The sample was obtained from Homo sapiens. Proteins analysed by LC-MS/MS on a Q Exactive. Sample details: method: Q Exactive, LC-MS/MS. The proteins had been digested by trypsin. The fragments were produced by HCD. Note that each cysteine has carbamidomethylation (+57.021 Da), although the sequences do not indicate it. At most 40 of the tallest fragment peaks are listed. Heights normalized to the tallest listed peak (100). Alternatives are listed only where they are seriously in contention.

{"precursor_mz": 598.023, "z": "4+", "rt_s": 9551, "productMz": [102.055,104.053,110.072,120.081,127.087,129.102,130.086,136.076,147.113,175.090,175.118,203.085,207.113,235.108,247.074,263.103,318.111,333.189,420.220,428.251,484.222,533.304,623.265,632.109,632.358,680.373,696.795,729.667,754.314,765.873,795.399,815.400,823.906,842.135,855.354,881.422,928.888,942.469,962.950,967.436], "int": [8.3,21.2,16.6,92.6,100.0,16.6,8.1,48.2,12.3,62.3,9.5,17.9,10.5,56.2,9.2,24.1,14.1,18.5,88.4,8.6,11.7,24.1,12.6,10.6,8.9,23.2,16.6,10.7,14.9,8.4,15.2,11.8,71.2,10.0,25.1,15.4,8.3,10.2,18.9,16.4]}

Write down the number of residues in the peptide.
It has 20 residues.

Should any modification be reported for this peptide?
Modifications to report: none.

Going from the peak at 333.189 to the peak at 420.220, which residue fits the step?
Observed difference: 87.031. Matching residue: serine (S). Residue mass: 87.032.

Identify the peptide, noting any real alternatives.
#1 AMDFYDPARHNEFDFISGTR (prob. 99%)

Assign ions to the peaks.
immonium F 120.081, y_4 420.220, y_14 2+ 823.906, a_2 175.090, int(DF-CO) 235.108, immonium Y 136.076, b_14 2+ 855.354, int(DF) 263.103, y_5 533.304, y_6 680.373, immonium M 104.053, y_16 2+ 962.950, y_3 333.189, b_2 203.085, immonium H 110.072, y_15 2+ 881.422, y_7 795.399, b_3 318.111, y_14-NH3 2+ 815.400, y_18 3+ 729.667, y_8 942.469, y_1 175.118, int(MD) 247.074, b_15 2+ 928.888, immonium E 102.055

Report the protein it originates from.
Bifunctional 3'-phosphoadenosine 5'-phosphosulfate synthase 2 (PAPSS2, O95340), residues 561 to 580.

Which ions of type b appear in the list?
b2, b3, b14 and b15.

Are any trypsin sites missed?
1 altogether: after R9.